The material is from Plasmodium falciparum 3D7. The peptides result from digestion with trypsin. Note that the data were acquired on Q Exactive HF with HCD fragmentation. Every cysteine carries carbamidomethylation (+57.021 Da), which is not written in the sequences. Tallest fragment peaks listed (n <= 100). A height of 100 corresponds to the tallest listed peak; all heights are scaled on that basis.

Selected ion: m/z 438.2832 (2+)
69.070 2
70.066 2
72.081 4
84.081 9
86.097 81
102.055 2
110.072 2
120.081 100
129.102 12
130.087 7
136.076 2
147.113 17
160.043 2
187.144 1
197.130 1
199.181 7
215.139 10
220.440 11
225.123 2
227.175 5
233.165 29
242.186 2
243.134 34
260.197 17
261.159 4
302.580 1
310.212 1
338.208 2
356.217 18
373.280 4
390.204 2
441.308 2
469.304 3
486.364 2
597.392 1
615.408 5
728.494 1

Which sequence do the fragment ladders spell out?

For precursor m/z 438.2832 and charge 2+: neutral mass 874.552 Da.

y-ion ladder, read starting at the C-terminus, from H2O plus a proton (19.018):
y1 147.113: +128.095 = K
y2 260.197: +113.084 = L/I
y3 373.280: +113.083 = L/I
y4 486.364: +113.084 = L/I
y5 615.408: +129.044 = E
y6 728.494: +113.086 = L/I
Going from the last y ion to the whole peptide (MH+): 147.07 = F

b ions in order from the N-terminus, measured from a proton (1.007):
b2 261.159: +260.152 = maybe F + L/I; order not shown
b3 390.204: +129.045 = E

Spectrum assigned to FIELIIK (calc. 874.553 Da). Note that the steps do not separate L from I.

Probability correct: 99%
What each peak is: 84.081 -> immonium K-NH3; 86.097 -> immonium L/I; 102.055 -> immonium E; 120.081 -> immonium F; 129.102 -> y(1)-H2O; 130.087 -> y(1)-NH3; 147.113 -> y(1); 199.181 -> LI-CO internal; 215.139 -> IE-CO internal; 225.123 -> IE-H2O internal; 227.175 -> LI internal; 233.165 -> a(2); 242.186 -> y(2)-H2O; 243.134 -> IE internal; 260.197 -> y(2); 261.159 -> b(2); 338.208 -> IEL-H2O internal; 356.217 -> IEL internal; 373.280 -> y(3); 390.204 -> b(3); 469.304 -> IELI internal; 486.364 -> y(4); 597.392 -> y(5)-H2O; 615.408 -> y(5); 728.494 -> y(6)